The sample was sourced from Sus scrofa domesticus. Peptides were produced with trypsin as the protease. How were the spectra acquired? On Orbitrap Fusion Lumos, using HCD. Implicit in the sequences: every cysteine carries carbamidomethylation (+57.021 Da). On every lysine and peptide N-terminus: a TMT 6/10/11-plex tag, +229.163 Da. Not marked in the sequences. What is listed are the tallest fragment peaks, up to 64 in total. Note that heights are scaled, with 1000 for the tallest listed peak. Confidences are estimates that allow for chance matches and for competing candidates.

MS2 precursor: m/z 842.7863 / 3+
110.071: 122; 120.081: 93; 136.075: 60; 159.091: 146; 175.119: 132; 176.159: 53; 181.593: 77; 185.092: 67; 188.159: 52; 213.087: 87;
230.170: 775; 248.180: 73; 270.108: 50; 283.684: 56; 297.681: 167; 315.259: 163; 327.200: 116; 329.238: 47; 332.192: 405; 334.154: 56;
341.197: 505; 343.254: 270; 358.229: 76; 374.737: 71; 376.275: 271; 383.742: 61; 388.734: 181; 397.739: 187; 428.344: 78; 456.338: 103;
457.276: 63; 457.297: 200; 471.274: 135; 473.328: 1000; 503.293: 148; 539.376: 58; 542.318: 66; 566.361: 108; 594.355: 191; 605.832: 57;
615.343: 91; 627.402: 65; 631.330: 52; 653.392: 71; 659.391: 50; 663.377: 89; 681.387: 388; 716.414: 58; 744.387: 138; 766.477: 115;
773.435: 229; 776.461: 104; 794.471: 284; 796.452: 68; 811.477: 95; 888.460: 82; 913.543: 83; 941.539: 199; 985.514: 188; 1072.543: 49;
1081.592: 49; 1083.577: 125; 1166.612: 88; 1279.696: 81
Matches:
- INHSIFWTNLSPNGGGEPK (99%)
Modifications: only the fixed ones
Chemical formula: C109[13C]8H178N28[15N]2O32
Precursor mass error: -2.4 ppm
Share of listed intensity explained: 72%
Measured neutral mass: 2525.337 Da
Specificity: one end was not made by the enzyme
Residues the ladder does not order: W7-N13, G16-E17
Explained peaks:
110.071 Imm-H
120.081 Imm-F
159.091 Imm-W
185.092 internal SP
230.170 cleaved tag
297.681 b3++
315.259 a1
332.192 b4-H2O++
334.154 internal FW
341.197 b4++
343.254 b1
376.275 y1
388.734 b5-H2O++
397.739 b5++
457.297 b2
471.274 b6++
473.328 y2
566.361 a3
594.355 b3
605.832 b8-H2O++
653.392 a4
659.391 y4
663.377 b4-H2O
681.387 b4
716.414 y5
766.477 a5
773.435 y6
776.461 b5-H2O
794.471 b5
913.543 a6
941.539 b6